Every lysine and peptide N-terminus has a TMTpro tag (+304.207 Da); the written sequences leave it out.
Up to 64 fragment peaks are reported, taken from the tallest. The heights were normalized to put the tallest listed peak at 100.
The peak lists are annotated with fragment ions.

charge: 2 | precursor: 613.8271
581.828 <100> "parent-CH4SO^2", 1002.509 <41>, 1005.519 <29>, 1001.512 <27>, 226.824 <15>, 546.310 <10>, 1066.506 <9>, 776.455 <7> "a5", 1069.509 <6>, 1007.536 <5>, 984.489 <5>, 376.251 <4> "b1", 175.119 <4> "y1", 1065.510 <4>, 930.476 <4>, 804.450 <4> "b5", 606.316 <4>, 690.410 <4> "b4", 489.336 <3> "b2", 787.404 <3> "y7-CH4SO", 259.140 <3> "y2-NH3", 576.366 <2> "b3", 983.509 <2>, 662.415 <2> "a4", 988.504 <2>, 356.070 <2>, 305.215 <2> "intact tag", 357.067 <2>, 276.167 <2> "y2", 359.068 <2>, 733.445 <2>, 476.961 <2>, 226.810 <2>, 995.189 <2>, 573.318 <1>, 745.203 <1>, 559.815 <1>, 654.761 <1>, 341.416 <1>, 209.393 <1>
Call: ALSNNM(ox)TR
Reliability: 90%
Molecular formula: C43[13C]7H88N14[15N]2O17S
Monoisotopic mass: 1225.6410 Da
Precursor error: -1.1 ppm
Bond coverage: 7 of 7
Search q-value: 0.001
Neutral mass: 1225.640 Da
Residues the ladder does not order: none

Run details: The sample was digested using trypsin. Spectra were acquired on Orbitrap Fusion Lumos.